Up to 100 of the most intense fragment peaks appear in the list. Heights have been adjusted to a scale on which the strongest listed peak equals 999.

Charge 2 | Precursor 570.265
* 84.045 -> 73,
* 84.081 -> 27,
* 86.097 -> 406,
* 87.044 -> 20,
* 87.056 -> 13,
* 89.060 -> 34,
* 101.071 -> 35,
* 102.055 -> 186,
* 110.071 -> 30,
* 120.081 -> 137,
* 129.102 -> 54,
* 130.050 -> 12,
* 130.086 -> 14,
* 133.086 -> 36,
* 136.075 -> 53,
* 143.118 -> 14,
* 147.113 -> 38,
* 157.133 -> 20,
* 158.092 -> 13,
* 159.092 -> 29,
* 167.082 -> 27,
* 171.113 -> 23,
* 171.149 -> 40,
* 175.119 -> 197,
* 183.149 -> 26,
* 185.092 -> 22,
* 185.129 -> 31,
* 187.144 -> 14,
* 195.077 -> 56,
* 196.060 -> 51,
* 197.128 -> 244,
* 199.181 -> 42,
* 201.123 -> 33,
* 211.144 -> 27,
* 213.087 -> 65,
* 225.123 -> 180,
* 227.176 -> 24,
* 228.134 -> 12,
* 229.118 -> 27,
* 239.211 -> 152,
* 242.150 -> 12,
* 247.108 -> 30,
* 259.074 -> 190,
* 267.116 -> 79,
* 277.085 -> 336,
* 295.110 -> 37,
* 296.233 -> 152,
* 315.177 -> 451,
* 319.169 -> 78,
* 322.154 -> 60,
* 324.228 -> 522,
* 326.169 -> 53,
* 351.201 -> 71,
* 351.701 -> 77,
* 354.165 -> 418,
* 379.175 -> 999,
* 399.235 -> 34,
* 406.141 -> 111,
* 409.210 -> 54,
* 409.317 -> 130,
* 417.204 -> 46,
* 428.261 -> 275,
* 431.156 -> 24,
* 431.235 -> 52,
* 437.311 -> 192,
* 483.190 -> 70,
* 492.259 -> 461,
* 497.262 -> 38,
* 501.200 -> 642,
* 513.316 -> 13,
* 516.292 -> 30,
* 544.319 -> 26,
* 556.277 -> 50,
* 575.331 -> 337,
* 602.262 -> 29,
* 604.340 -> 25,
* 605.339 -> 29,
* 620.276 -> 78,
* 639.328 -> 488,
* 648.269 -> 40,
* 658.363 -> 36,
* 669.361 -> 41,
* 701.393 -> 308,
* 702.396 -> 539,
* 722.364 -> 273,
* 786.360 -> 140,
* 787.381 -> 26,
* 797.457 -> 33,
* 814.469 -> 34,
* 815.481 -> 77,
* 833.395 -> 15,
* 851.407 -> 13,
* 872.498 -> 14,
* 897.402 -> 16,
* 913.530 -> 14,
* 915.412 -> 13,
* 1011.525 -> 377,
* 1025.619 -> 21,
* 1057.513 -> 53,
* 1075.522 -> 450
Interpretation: (pyro)-QLEM(ox)FLGM(ox)R
ID confidence: 99%
Theoretical neutral mass: 1138.5151 Da; Bonds covered: 7 of 8; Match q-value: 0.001
Interpreted peaks:
- 175.12: y(1)
- 322.15: y(2)
- 379.18: y(3)
- 492.26: y(4)
- 639.33: y(5)
- 786.36: y(6)
- 915.41: y(7)
- 225.12: b(2)
- 354.17: b(3)
- 501.20: b(4)
- 648.27: b(5)
- 158.09: y(1)-NH3
- 315.18: y(3)-CH4SO
- 428.26: y(4)-CH4SO
- 575.33: y(5)-CH4SO
- 722.36: y(6)-CH4SO
- 851.41: y(7)-CH4SO
- 897.40: y(7)-H2O
- 483.19: b(4)-H2O
- 84.05: a(1)
- 197.13: a(2)
- 326.17: a(3)
- 620.28: a(5)
- 86.10: imm L/I
- 101.07: imm Q
- 102.06: imm E
- 120.08: imm F

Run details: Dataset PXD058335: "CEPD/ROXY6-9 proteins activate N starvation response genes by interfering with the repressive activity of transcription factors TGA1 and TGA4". This sample is of Arabidopsis thaliana origin. Roots labeled with 150 µM biotin for 1 h; streptavidin bead enrichment of biotinylated proteins, SDS-PAGE in-gel trypsin digest, C18 StageTip cleanup; nanoLC-MS/MS on Q Exactive HF, DDA top10 HCD. Sample details: strain: Col-0; material: root; treatment: biotin 150 µM, 1 h; extract: streptavidin pull-down of biotinylated proteins. The peptides come from proteins digested with trypsin. Source instrument: Q Exactive HF. These are deconvoluted peaks, so an ion of higher charge, the precursor included, can appear at its 1+ m/z.